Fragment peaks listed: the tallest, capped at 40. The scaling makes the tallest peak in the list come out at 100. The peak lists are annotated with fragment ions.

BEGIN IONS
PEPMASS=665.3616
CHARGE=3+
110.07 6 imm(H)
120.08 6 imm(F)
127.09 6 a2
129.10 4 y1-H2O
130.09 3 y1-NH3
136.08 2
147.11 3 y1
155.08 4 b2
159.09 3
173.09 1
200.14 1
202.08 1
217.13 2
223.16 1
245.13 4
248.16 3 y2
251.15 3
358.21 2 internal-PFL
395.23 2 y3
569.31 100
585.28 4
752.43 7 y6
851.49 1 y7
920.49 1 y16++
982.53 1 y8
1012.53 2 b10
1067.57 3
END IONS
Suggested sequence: GPSNVLHLGHMVPFLFTK (0.90)
Formula: C94H144N24O22S | Monoisotopic mass: 1993.0608 Da | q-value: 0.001 | Precursor neutral mass: 1993.063 Da | Order not fixed by the main ion series: G1-P2, S3-H10, P13-L15

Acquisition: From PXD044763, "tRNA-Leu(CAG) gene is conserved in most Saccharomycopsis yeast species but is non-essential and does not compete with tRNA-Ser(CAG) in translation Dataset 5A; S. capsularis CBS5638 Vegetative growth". Species: Saccharomycopsis capsularis. The proteins were cleaved with trypsin. Instrument | Q Exactive. The software merged each recognised isotope cluster into one peak at charge 1.